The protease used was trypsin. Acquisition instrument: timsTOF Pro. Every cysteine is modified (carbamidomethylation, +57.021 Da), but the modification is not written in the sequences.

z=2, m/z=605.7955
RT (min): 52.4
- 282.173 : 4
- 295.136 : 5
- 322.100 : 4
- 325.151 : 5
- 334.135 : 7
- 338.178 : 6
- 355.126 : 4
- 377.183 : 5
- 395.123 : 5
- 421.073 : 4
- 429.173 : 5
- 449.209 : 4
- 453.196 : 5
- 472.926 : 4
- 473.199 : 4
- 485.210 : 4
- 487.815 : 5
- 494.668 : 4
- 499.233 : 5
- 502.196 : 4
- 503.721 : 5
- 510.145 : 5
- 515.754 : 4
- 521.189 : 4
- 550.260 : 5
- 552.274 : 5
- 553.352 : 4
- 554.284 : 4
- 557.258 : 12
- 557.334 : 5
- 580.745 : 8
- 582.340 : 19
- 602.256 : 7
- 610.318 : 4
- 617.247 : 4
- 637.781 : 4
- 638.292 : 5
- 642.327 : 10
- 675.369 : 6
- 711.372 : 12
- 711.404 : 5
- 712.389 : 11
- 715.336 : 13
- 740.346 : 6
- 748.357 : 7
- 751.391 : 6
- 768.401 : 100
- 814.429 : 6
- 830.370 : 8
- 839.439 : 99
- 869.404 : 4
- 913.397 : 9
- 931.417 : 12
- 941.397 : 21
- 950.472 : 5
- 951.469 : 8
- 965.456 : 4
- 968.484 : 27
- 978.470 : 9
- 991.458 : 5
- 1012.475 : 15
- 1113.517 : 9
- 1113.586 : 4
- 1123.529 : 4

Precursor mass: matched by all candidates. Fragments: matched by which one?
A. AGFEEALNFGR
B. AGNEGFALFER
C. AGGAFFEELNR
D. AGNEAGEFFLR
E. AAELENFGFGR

Select D (AGNEAGEFFLR).

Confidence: almost certain, 99%
Assignments: {"y4": 582.34, "y5": 711.37, "y6": 768.40, "y7": 839.44, "y8": 968.48, "y8-H2O": 950.47, "y8-NH3": 951.47, "b4-NH3": 355.13}